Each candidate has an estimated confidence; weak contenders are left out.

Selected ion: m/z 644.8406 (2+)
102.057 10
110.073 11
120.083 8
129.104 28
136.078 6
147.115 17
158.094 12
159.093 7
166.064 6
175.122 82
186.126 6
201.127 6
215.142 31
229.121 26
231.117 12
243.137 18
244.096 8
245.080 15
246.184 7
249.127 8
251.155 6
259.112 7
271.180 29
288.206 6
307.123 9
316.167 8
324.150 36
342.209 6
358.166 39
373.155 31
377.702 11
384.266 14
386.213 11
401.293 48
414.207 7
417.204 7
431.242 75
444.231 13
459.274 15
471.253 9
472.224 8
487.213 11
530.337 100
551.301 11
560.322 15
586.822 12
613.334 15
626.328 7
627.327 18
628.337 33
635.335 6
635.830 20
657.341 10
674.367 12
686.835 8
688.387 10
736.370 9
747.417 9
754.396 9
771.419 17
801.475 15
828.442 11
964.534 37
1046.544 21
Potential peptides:
1. IEGNQMQEIVK 0.85
2. WHYIGNLQTR isolated at M+1 0.05
Another sequence also explains some of the peaks.
Molecular formula: C54H93N15O19S; Monoisotopic mass: 1287.6493 Da; Precursor mass error: +13.5 ppm; Share of listed intensity explained: 15%; Bond coverage: 5 of 10; Source protein: Cellobiose phosphorylase (MX635_02795, A0AAW8R793); Location: 1089-1099; Taxon: Carnobacterium divergens; Observed mass: 1287.667 Da
Peak annotations for the leading candidate: 147.115 (y1); 246.184 (y2); 747.417 (y6); 1046.544 (y9); 243.137 (b2); 414.207 (b4); 129.104 (y1-H2O); 215.142 (a2); 635.830 (precursor-H2O 2+); 102.057 (imm E)

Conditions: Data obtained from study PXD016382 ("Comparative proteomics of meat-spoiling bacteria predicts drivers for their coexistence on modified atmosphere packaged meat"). Five meat-spoiling bacteria (Brochothrix thermosphacta and four lactic acid bacteria of the genera Carnobacterium and Leuconostoc) were grown in a meat simulation medium under constant aeration with air, 100% N2, 30% CO2/70% O2 or 30% CO2/70% N2. The study asks how oxygen and carbon dioxide reshape each species' proteome, using label-free quantitative proteomics of exponential-phase cells from triplicate cultures. Sample details: material: bacterial cells; medium: meat simulation medium; time: exponential growth phase. The digestion used trypsin. Setup: Q Exactive HF-X, HCD.